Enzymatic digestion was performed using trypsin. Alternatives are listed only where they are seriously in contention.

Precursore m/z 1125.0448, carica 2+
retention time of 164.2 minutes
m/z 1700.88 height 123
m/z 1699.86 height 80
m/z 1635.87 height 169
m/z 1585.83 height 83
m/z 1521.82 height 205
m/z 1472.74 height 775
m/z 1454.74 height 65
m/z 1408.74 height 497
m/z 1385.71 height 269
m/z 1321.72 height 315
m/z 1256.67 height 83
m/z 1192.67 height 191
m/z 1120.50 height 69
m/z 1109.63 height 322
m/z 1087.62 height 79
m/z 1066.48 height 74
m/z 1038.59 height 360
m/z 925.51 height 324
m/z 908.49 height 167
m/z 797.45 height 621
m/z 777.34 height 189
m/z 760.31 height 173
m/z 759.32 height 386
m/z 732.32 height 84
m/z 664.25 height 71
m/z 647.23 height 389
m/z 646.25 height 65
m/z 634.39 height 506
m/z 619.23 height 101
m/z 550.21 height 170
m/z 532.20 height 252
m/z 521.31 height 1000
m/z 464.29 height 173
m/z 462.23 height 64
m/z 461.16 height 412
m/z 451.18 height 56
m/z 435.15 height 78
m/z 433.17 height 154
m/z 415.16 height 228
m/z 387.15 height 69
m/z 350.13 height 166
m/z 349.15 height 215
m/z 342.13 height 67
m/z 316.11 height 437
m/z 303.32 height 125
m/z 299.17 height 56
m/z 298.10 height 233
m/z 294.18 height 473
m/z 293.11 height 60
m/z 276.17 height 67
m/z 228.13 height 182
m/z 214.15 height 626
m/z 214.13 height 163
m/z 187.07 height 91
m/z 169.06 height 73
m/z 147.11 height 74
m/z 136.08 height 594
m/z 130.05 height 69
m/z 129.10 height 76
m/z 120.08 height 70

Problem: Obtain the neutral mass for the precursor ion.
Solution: Using (m/z − 1.00728) × 2, the mass is 2248.075 Da.

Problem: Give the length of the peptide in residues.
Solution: The peptide has 20 residues.

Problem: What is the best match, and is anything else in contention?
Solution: {"EGEYANLSEM[+15.9949]ALQYLGGIFK": "99%"}

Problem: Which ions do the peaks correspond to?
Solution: imm F 120.08 | y1-H2O 129.10 | imm Y 136.08 | y1 147.11 | b2-H2O 169.06 | b2 187.07 | internal NL 228.13 | y2-H2O 276.17 | internal EY 293.11 | y2 294.18 | b3-H2O 298.10 | internal ANL 299.17 | b3 316.11 | internal YAN 349.15 | internal GEY 350.13 | internal SEM[+15.9949]A 435.15 | b4-H2O 461.16 | internal YANL 462.23 | y4 464.29 | y5 521.31 | b5-H2O 532.20 | b5 550.21 | y6 634.39 | b6-H2O 646.25 | b6-NH3 647.23 | b6 664.25 | b7-H2O 759.32 | b7-NH3 760.31 | b7 777.34 | y7 797.45 | y8-NH3 908.49 | y8 925.51 | y9 1038.59 | y10 1109.63 | y11-CH4SO 1192.67 | y11 1256.67 | y12-CH4SO 1321.72 | y12 1385.71 | y13-CH4SO 1408.74 | y13-H2O 1454.74 | y13 1472.74 | y14-CH4SO 1521.82 | y14 1585.83 | y15-CH4SO 1635.87 | y15 1699.86 | y15 13C 1700.88

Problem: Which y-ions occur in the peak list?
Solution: y1, y2, y4, y5, y6, y7, y8, y9, y10, y11, y12, y13, y14 and y15.